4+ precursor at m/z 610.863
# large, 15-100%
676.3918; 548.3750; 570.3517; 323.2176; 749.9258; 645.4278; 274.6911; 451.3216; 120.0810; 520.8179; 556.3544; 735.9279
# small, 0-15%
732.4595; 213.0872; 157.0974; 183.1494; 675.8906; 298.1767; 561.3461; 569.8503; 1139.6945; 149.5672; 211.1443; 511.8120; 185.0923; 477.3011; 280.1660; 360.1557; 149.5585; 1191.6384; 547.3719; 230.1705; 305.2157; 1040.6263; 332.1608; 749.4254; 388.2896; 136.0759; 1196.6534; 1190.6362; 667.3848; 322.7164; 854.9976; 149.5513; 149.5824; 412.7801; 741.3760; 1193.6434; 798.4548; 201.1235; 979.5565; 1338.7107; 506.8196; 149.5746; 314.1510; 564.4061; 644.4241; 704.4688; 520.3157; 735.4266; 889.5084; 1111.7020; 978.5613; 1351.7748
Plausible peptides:
1. [TMTpro]-SK[TMTpro]ESVPDFPLSPPK[TMTpro] (firm, 99%)
Modified residues: a TMTpro tag on the N-terminus, a TMTpro tag on K2 and a TMTpro tag on K14 | Observed mass: 2439.423 Da | Residues whose order the peaks leave open: S1-K2, P6-D7
Peak identities: {"y1": 451.3216, "y2": 548.3750, "y2^2+": 274.6911, "y3": 645.4278, "y3^2+": 323.2176, "y4": 732.4595, "b2^2+": 412.7801, "b3^2+": 477.3011, "b4": 1040.6263, "b4^2+": 520.8179, "b5": 1139.6945, "b5^2+": 570.3517, "b7": 1351.7748, "b7^2+": 676.3918, "b8^2+": 749.9258, "b9^2+": 798.4548, "b10^2+": 854.9976, "y11-H2O^2+": 735.4266, "b4-H2O^2+": 511.8120, "b5-H2O^2+": 561.3461, "b7-H2O^2+": 667.3848, "b11-H2O^2+": 889.5084, "a5": 1111.7020, "int. SP-CO": 157.0974, "int. PL-CO": 183.1494, "int. SP": 185.0923, "int. LS": 201.1235, "int. PL": 211.1443, "int. PD": 213.0872, "int. PLS-H2O": 280.1660, "int. PLS": 298.1767, "int. PDF": 360.1557, "Imm-F": 120.0810, "whole tag": 305.2157}

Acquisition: This one is from Mus musculus. The proteins were cleaved with trypsin. Precursors were fragmented using HCD; instrument: Orbitrap Fusion.